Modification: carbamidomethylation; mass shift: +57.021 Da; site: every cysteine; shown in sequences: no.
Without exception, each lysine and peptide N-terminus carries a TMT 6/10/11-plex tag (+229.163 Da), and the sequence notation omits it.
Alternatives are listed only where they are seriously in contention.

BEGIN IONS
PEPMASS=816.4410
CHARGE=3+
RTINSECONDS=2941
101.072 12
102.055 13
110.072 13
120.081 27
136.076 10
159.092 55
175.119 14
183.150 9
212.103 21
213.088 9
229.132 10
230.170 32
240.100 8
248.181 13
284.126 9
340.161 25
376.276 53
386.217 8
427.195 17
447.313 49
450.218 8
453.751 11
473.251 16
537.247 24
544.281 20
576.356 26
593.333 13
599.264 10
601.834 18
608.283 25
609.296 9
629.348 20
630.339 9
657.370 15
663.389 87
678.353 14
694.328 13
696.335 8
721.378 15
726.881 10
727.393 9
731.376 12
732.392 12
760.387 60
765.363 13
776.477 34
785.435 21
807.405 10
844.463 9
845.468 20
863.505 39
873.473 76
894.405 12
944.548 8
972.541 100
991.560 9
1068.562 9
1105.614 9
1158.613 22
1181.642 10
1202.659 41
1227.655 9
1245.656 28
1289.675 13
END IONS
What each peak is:
b7: 972.541
y4: 663.389
b6: 873.473
b5: 760.387
immonium W: 159.092
y1: 376.276
y2: 447.313
y9: 1202.659
y6: 863.505
y5: 776.477
intact tag: 230.170
b9: 1245.656
y3: 576.356
int PNQ: 340.161
b8: 1158.613
int PN: 212.103
b4: 629.348
y9++: 601.834
int SPNQ: 427.195
immonium E: 102.055
a5: 732.392
immonium Q: 101.072
y13++: 844.463
y8: 1105.614
y7: 991.560
a7: 944.548
Ranking:
1. DNLGMLVWSPNQSLSEAK - very high
Theoretical neutral mass: 2446.2932 Da
Intensity explained: 64%
Cleavages seen: 14 of 17
Residues the ladder does not order: D1-G4

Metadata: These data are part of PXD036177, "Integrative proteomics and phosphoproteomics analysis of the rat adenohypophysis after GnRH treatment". The sample under study is from Rattus norvegicus. The peptides result from digestion with trypsin. The spectra come from Q Exactive HF, and fragmentation was by HCD.